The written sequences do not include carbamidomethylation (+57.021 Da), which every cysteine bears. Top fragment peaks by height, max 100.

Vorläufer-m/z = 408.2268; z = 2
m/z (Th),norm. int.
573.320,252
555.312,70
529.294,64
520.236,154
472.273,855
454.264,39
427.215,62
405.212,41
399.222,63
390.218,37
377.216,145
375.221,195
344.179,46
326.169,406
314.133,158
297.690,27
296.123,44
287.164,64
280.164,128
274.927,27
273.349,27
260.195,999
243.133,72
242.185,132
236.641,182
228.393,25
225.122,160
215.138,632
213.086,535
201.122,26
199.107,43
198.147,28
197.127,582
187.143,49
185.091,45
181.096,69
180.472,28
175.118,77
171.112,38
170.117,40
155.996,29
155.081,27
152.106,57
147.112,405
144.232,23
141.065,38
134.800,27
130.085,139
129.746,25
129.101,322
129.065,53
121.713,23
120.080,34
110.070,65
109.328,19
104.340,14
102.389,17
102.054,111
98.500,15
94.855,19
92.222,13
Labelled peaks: 147.112 y1, 260.195 y2, 375.221 y3, 472.273 y4, 236.641 y4^2+, 573.320 y5, 287.164 y5^2+, 243.133 b2, 344.179 b3, 129.101 y1-H2O, 130.085 y1-NH3, 242.185 y2-H2O, 454.264 y4-H2O, 555.312 y5-H2O, 225.122 b2-H2O, 326.169 b3-H2O, 102.054 a1, 215.138 a2, 399.222 precursor-H2O^2+, 171.112 int TP-CO, 181.096 int TP-H2O, 185.091 int PD-CO, 199.107 int TP, 213.086 int PD, 296.123 int TPD-H2O, 314.133 int TPD, 427.215 int LTPD
Sequences that fit: {"ELTPDLK": "near certain"}
Elemental formula: C36H62N8O13
Monoisotopic mass: 814.4436 Da
Backbone bonds with an ion: 5 of 6
Protein match: AsmA family protein (Fjoh_1716, A5FJ68)
Protein's organism: Flavobacterium johnsoniae
Order taken from the database: E1-L2

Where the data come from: The analysed material came from Flavobacterium johnsoniae UW101. The sample: strain: UW101; material: soluble fraction; extract: SDS-PAGE gel bands, trypsin digest. The sample was digested using trypsin. Instrument for these spectra: Orbitrap Fusion Lumos.